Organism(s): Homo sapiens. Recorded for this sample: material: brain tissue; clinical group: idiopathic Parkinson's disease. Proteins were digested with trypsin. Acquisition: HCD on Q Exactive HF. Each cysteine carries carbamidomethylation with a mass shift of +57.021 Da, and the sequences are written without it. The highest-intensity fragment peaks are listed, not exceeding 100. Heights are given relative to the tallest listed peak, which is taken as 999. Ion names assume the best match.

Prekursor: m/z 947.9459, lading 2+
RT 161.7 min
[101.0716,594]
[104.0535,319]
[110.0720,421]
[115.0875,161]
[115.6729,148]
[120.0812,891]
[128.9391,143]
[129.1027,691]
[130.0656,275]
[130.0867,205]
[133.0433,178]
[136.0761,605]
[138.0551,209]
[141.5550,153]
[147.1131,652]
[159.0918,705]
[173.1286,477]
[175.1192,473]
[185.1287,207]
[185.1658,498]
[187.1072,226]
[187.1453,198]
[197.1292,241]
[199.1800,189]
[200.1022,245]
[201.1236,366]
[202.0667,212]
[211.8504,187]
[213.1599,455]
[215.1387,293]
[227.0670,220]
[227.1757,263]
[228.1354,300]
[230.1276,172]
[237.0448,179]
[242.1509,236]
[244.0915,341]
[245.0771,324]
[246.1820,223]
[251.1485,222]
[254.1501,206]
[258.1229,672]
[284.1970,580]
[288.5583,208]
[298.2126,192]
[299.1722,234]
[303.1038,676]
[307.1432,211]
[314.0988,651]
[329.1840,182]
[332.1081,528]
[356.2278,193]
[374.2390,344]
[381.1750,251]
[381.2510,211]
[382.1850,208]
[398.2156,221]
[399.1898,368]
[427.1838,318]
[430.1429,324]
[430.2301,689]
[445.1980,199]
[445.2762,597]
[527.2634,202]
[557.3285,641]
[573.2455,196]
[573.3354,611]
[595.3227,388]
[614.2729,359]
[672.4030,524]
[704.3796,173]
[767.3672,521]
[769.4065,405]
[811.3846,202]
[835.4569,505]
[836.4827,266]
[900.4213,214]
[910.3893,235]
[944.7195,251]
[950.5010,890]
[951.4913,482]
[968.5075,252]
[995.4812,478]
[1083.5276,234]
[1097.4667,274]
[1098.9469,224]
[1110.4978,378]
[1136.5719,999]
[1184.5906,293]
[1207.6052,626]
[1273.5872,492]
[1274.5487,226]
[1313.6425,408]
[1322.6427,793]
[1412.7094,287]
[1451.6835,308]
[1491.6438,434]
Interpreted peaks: 147.1131 = y1 | 246.1820 = y2 | 374.2390 = y3 | 445.2762 = y4 | 573.3354 = y5 | 672.4030 = y6 | 835.4569 = y7 | 950.5010 = y8 | 1136.5719 = y9 | 1207.6052 = y10 | 1322.6427 = y11 | 245.0771 = b2 | 332.1081 = b3 | 445.1980 = b4 | 573.2455 = b5 | 129.1027 = y1-H2O | 130.0867 = y1-NH3 | 356.2278 = y3-H2O | 227.0670 = b2-H2O | 314.0988 = b3-H2O | 427.1838 = b4-H2O | 299.1722 = internal-VQA | 329.1840 = internal-SLQ | 101.0716 = immonium Q | 136.0761 = immonium Y | 159.0918 = immonium W
Candidate: EDSLQDAWDYVQAQVK
How sure: 99%
Modified residues: none
Chemical formula: C83H123N21O30
Calculated monoisotopic mass: 1893.8745 Da
Precursor error: +1.5 ppm
Matched intensity: 36%
Cleavages seen: 14 of 15
Protein: CD82 antigen (CD82, P27701)
Protein's organism: Homo sapiens
Neutral mass: 1893.877 Da